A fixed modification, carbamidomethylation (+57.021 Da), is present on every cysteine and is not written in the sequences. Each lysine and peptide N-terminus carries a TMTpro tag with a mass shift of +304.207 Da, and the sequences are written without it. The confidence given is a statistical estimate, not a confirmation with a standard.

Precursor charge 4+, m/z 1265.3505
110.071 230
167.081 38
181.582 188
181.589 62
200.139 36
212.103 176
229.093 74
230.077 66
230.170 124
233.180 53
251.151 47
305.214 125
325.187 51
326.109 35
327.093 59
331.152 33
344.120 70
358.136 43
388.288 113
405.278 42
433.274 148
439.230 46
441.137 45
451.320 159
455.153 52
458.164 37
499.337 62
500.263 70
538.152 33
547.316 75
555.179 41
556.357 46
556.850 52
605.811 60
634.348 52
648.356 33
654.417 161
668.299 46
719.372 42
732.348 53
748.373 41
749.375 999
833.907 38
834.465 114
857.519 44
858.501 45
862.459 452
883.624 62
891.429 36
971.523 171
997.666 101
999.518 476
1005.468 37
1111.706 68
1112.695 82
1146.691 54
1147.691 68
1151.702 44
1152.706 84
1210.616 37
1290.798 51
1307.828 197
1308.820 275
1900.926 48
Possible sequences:
1. QNSDIHPNINNDNNDNNENNDNNENNDNNIPVNNKK (90%)
PTMs: only the fixed ones | Chemical formula: C185[13C]21H324N62[15N]6O80 | Calculated mass: 5057.3902 Da | Share of listed intensity explained: 77% | Bonds covered: 15 of 35 | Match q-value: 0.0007 | Species: Plasmodium falciparum | Precursor neutral mass: 5057.373 Da
Ion assignments: b4 749.375 | b6 999.518 | b5 862.459 | y6 M+1 1308.820 | H immonium 110.071 | y6 1307.828 | int. PN 212.103 | a6 971.523 | y6++ 654.417 | y1 451.320 | b1 433.274 | cleaved tag 305.214 | a5 834.465 | y3 997.666 | b2 547.316 | int. NN 229.093 | int. NND 344.120 | b6++ 500.263 | y4 1111.706 | int. ND 230.077 | y2 883.624 | y3++ 499.337 | b8++ 605.811 | b4-NH3 732.348 | b3 634.348 | y6-NH3 1290.798 | int. PNI 325.187 | int. IH 251.151 | int. PNIN 439.230 | y4++ 556.357 | int. PNINND 668.299 | int. PVNNK 857.519 | int. NNE 358.136 | a1 405.278 | b10++ 719.372 | b12++ 833.907 | b15++ 1005.468 | b8 1210.616 | int. NNDN 458.164

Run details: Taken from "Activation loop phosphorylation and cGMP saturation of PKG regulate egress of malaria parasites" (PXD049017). Sampled organism(s): Plasmodium falciparum 3D7. Cleaved with trypsin. Mass spectrometer: Orbitrap Eclipse. Fragmentation method: HCD.